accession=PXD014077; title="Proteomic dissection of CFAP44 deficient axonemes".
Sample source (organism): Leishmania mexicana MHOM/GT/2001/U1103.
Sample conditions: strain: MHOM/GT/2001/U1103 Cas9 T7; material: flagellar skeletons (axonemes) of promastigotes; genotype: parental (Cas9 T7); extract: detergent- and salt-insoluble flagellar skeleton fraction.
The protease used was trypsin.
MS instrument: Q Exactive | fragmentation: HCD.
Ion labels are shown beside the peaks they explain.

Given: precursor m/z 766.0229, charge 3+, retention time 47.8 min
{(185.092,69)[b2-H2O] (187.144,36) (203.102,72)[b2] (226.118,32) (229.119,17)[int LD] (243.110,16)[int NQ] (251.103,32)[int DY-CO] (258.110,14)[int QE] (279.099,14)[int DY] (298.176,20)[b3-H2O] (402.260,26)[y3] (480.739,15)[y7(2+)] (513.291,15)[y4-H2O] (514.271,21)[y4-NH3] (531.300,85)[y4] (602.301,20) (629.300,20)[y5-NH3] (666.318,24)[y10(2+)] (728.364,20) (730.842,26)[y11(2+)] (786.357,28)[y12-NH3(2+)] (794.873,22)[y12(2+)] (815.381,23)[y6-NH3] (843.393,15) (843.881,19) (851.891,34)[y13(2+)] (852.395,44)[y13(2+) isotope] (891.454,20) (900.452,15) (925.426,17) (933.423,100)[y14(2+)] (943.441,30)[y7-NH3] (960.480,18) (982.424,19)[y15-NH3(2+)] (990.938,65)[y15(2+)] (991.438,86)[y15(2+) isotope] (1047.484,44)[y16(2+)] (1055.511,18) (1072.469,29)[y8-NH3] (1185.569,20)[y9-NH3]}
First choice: TTLDYNQEELEQWDEARR
Confidence: 99%
Alternative assignments: none
Modifications: none
Elemental formula: C97H146N28O37
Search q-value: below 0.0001
Source protein: Coiled-coil domain-containing protein 39 (LMXM_30_0230, E9B1H3)
Protein positions: 132-149
Neutral mass: 2295.047 Da
Order not fixed by the main ion series: E9-E11, Q12-D14, A16-R18